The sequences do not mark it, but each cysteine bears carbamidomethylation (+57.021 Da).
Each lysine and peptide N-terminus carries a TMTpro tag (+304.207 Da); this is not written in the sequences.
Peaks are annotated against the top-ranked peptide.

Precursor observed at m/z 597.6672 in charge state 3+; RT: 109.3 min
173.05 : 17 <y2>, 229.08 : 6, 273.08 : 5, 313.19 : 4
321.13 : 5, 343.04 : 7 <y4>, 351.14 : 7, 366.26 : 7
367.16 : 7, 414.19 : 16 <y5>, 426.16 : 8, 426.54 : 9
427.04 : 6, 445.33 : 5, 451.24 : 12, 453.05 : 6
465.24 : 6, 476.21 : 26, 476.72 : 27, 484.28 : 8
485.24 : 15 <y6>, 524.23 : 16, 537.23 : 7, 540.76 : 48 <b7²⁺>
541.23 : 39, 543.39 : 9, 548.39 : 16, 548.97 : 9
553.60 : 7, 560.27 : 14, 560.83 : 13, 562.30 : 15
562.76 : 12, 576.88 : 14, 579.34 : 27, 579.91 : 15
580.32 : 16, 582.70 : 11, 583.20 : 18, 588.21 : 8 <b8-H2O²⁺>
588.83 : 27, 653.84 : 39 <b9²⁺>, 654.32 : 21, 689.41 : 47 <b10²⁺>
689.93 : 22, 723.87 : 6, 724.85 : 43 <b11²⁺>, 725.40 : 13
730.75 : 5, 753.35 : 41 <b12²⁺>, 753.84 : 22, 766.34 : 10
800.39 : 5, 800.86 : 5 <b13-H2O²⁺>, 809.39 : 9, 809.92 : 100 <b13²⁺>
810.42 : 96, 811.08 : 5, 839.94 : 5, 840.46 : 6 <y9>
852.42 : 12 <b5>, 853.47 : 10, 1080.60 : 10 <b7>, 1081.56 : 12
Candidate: EDVGFVELLAAGIPG [90%]
Chemical formula: C76[13C]7H132N16[15N]2O25 | Mass error: +0.6 ppm | Bonds covered: 8 of 14 | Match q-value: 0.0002 | Precursor neutral mass: 1789.980 Da

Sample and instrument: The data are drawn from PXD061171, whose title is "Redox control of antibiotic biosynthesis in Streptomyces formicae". Sample species: Streptomyces formicae. Conditions of this sample: material: whole-cell biomass; medium: SFM agar; time: 5 days growth. Digested with trypsin. Instrument = Orbitrap Eclipse; fragmentation = CID. Expect fragment mass errors of up to 0.5 m/z.